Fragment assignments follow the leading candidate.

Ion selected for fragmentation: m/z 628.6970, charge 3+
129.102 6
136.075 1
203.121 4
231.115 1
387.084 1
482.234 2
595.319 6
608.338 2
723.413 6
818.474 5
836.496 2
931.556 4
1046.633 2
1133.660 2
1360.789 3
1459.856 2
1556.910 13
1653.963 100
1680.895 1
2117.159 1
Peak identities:
- y15, 1653.96
- y14, 1556.91
- y6, 723.41
- y5, 595.32
- a2, 203.12
- y12, 1360.79
- y4, 482.23
- y10, 1133.66
- internal PPVQVS, 608.34
- y7, 836.50
- b14, 1459.86
- y9, 1046.63
- immonium Y, 136.08
- b2, 231.12
Rank 1: MVPPVQVSPLIKLGRYS (confident)
Modifications: none; Molecular formula: C87H146N22O22S; Calculated mass: 1883.0703 Da; Precursor error: -0.6 ppm; Matched intensity: 89%; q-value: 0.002

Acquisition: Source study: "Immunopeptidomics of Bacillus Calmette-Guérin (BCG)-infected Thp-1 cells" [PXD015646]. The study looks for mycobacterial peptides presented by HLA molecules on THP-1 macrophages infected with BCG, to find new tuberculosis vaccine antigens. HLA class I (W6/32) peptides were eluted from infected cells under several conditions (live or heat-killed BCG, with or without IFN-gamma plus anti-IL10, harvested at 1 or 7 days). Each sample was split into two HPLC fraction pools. Sample details: organism: Homo sapiens infected with Mycobacterium bovis BCG; strain: THP-1; material: macrophage-like cells (PMA-differentiated); treatment: infection with BCG-GFP; extract: HLA class I-bound peptides (W6/32 immunoprecipitation); fraction: pooled even HPLC fractions. The peptides were measured without protease digestion. Which instrument? Orbitrap Fusion Lumos.